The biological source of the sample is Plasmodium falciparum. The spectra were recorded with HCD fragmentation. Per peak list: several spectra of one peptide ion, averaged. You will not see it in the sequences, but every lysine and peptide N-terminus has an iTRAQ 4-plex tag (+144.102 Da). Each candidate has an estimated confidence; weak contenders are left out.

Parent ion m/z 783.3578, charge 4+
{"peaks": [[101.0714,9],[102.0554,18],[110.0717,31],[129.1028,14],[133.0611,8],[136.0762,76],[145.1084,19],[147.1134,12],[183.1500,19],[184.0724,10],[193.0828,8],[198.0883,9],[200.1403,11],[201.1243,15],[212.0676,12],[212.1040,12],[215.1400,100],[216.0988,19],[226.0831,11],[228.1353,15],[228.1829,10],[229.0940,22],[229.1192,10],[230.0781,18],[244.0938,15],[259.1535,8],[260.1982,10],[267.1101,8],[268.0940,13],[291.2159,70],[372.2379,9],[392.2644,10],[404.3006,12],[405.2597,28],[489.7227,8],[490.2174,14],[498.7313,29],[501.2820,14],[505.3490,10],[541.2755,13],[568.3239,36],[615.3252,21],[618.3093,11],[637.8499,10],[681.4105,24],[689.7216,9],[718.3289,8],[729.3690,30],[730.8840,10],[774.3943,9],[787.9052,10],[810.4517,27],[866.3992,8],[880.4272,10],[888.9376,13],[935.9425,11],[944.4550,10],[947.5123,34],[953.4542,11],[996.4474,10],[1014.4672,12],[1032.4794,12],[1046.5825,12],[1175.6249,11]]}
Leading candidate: INENNTS[+79.9663]DIESDNGEVEVHEIYNK (confidence 50%); or INENNTSDIES[+79.9663]DNGEVEVHEIYNK (confidence 35%); or INENNT[+79.9663]SDIESDNGEVEVHEIYNK (confidence 15%)
The fragments leave the site open.
Ions assigned for the first candidate: 291.2159 -> y1, 405.2597 -> y2, 568.3239 -> y3, 681.4105 -> y4, 810.4517 -> y5, 947.5123 -> y6, 1046.5825 -> y7, 1175.6249 -> y8, 637.8499 -> y9²⁺, 730.8840 -> y11²⁺, 787.9052 -> y12²⁺, 888.9376 -> y14²⁺, 953.4542 -> y15²⁺, 372.2379 -> b2, 501.2820 -> b3, 615.3252 -> b4, 729.3690 -> b5, 880.4272 -> y14-NH3²⁺, 944.4550 -> y15-H2O²⁺, 1014.4672 -> b8-H3PO4, 198.0883 -> internal-NT-H2O, 201.1243 -> internal-DI-CO, 216.0988 -> internal-NT, 226.0831 -> internal-NE-H2O, 229.0940 -> internal-NN, 229.1192 -> internal-DI, 230.0781 -> internal-DN, 244.0938 -> internal-NE, 267.1101 -> internal-HE, 102.0554 -> E immonium, 110.0717 -> H immonium, 136.0762 -> Y immonium, 145.1084 -> tag ion